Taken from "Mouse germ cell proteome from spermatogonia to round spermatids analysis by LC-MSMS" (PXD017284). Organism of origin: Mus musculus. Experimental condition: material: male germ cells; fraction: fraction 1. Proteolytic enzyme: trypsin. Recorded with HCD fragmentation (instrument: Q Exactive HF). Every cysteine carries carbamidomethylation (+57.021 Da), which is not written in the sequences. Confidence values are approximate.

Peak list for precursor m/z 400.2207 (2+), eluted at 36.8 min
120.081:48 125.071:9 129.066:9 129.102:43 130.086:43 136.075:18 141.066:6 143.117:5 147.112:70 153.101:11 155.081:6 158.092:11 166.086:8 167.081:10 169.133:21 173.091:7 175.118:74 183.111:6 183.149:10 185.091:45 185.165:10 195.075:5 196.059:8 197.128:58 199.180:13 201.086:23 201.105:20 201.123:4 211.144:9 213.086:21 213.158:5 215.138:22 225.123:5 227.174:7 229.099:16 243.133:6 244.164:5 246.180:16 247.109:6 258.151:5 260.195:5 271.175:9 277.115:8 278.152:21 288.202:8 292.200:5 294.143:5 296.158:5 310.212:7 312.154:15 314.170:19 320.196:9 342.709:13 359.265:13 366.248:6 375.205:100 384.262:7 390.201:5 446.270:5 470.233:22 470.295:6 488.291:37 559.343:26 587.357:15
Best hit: DPVLPMK 99%
Mass error: -5.1 ppm; Backbone bonds with an ion: 6 of 6; Protein: Sister chromatid cohesion protein PDS5 homolog A (Pds5a, Q6A026); Residues: 1099-1105; Protein's organism: Mus musculus; Measured neutral mass: 798.427 Da; Residues whose order the peaks leave open: none
Marked peaks:
375.205: y3
147.112: y1
185.091: a2
129.102: y1-18
130.086: y1-17
488.291: y4
278.152: y2
213.086: b2
312.154: b3
587.357: y5
342.709: y6(2+)
310.212: internal-PVL
195.075: b2-18
294.143: b3-18